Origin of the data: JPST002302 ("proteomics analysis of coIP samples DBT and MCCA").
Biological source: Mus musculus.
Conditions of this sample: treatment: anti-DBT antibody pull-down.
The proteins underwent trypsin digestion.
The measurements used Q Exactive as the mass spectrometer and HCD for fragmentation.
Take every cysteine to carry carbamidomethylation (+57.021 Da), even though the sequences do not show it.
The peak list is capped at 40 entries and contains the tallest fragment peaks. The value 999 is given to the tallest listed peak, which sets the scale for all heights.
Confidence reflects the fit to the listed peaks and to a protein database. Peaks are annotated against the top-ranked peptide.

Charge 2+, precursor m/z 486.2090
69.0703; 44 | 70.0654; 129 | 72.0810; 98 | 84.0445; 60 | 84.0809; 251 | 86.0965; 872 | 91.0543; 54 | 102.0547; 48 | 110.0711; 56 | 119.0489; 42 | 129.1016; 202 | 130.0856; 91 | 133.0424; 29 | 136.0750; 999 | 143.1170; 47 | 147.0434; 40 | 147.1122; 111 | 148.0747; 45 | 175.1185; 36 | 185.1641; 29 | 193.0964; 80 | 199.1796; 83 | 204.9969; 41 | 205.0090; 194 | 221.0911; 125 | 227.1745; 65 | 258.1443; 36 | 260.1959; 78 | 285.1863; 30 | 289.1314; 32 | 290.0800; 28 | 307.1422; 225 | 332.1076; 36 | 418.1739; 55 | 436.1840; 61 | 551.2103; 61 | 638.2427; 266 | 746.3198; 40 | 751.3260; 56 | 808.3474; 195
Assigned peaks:
* 84.0445 = imm. E-H2O
* 84.0809 = imm. K-NH3
* 86.0965 = imm. L/I
* 102.0547 = imm. E
* 129.1016 = y1-H2O
* 130.0856 = y1-NH3
* 133.0424 = imm. C(cam)
* 136.0750 = imm. Y
* 147.1122 = y1
* 193.0964 = a2
* 221.0911 = b2
* 258.1443 = internal-GIS
* 289.1314 = y2-H2O
* 290.0800 = internal-EC
* 307.1422 = y2
* 332.1076 = internal-SDE
* 418.1739 = y3-H2O
* 436.1840 = y3
* 551.2103 = y4
* 638.2427 = y5
* 751.3260 = y6
* 808.3474 = y7
Ranking:
1. YGISDECK - confident
Modifications: only the fixed ones; Elemental formula: C40H62N10O16S; Monoisotopic mass: 970.4066 Da; Backbone bonds with an ion: 7 of 7; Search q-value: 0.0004; Protein: Titin (Ttn, A2ASS6); Measured neutral mass: 970.403 Da